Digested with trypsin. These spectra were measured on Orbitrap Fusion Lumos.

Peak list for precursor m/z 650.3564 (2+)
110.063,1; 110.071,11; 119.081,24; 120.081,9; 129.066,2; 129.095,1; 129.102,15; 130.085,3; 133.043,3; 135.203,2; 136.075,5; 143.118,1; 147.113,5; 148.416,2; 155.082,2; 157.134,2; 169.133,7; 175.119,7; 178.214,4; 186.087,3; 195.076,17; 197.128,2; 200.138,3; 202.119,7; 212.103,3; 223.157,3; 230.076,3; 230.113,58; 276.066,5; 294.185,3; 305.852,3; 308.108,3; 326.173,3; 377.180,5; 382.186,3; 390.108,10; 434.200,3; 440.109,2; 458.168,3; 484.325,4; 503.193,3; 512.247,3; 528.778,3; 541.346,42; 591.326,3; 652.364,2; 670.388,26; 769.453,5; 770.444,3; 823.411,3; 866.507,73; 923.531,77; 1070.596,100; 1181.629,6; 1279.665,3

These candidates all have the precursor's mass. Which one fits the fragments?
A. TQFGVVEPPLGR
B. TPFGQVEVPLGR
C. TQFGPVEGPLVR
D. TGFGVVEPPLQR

The answer is C. A count of matched b and y ions gives 7 for A, 4 for B, 11 for C and 1 for D.

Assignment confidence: 0.99
Identified fragments: 120.08 [imm. F], 155.08 [GP internal], 169.13 [PV-CO internal], 175.12 [y1], 197.13 [PV internal], 202.12 [a2], 212.10 [b2-H2O], 230.11 [b2], 326.17 [PVE internal], 377.18 [b3], 434.20 [b4], 484.33 [y4], 541.35 [y5], 591.33 [y11-NH3^2], 670.39 [y6], 769.45 [y7], 866.51 [y8], 923.53 [y9], 1070.60 [y10], 1181.63 [y11-NH3]